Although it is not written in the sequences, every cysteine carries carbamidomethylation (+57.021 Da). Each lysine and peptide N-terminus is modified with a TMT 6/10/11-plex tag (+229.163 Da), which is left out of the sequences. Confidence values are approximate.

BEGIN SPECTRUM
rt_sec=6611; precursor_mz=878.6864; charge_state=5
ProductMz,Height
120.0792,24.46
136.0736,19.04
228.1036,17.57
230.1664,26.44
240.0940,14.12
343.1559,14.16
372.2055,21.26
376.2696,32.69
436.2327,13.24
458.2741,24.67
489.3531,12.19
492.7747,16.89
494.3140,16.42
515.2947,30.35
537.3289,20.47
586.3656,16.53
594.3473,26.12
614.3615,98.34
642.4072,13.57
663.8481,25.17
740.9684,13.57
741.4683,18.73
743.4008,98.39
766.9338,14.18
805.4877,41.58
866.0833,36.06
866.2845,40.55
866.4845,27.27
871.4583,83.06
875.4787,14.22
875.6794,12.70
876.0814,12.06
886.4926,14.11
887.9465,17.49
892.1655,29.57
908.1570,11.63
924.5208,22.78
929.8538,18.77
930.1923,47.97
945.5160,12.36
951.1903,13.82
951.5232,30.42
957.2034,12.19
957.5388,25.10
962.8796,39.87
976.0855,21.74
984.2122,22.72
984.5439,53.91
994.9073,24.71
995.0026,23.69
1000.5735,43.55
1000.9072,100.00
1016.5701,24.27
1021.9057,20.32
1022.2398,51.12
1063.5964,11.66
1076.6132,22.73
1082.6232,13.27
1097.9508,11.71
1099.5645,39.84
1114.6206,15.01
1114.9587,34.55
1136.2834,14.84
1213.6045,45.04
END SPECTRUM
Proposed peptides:
1) IDGVEQLN[Deamidated]NILVIGM[Oxidation]TNRPDLIDEALLRPGRLEVK (confidence 85%)
Molecular formula: C187[13C]8H332N50[15N]2O59S; Matched intensity: 47%; Backbone bonds with an ion: 15 of 34; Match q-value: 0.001; Protein: Vesicle-fusing ATPase (Nsf, P46460); Species: Mus musculus; Measured neutral mass: 4388.396 Da
Matched peaks: 376.2696 (y_1), 740.9684 (y_11²⁺), 494.3140 (y_11³⁺), 805.4877 (y_12²⁺), 537.3289 (y_12³⁺), 976.0855 (y_15²⁺), 951.1903 (y_23³⁺), 984.2122 (y_24³⁺), 1021.9057 (y_25³⁺), 458.2741 (b_2), 515.2947 (b_3), 614.3615 (b_4), 743.4008 (b_5), 871.4583 (b_6), 984.5439 (b_7), 1099.5645 (b_8), 1213.6045 (b_9), 586.3656 (y_3-H2O), 343.1559 (internal-LN[Deamidated]N), 230.1664 (cleaved tag), 741.4683 (y_11²⁺+i), 951.5232 (y_23³⁺+i), 1022.2398 (y_25³⁺+i)

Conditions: organism=Mus musculus. Conditions of this sample: run type: fraction series; material: striatum; mixed conditions: vehicle + L-dopa and sitagliptin + L-dopa; fraction: fraction 11. The protein sample was treated with trypsin for digestion. The spectra come from Orbitrap Exploris 240, and fragmentation was by HCD.